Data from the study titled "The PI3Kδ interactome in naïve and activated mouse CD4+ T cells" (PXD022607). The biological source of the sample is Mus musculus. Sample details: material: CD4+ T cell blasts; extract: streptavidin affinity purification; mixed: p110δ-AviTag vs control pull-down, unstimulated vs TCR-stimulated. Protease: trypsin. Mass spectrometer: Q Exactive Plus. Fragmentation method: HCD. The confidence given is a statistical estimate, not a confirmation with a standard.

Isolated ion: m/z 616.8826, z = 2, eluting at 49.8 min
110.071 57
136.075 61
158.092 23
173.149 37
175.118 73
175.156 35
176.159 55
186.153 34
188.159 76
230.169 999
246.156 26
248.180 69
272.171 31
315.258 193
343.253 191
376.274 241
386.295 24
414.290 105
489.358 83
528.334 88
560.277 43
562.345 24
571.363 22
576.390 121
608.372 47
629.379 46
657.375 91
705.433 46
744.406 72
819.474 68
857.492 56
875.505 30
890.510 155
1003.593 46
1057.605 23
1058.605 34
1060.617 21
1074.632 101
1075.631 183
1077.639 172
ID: (tmt)-IANESLK(tmt)
Reliability: near certain
Explained intensity: 67%; Bonds covered: 6 of 6; Observed mass: 1231.751 Da
Interpreted peaks: 376.274 -> y1, 489.358 -> y2, 576.390 -> y3, 705.433 -> y4, 819.474 -> y5, 890.510 -> y6, 343.253 -> b1, 414.290 -> b2, 528.334 -> b3, 657.375 -> b4, 744.406 -> b5, 857.492 -> b6, 315.258 -> a1, 386.295 -> a2, 629.379 -> a4, 608.372 -> precursor-NH3^2, 230.169 -> intact tag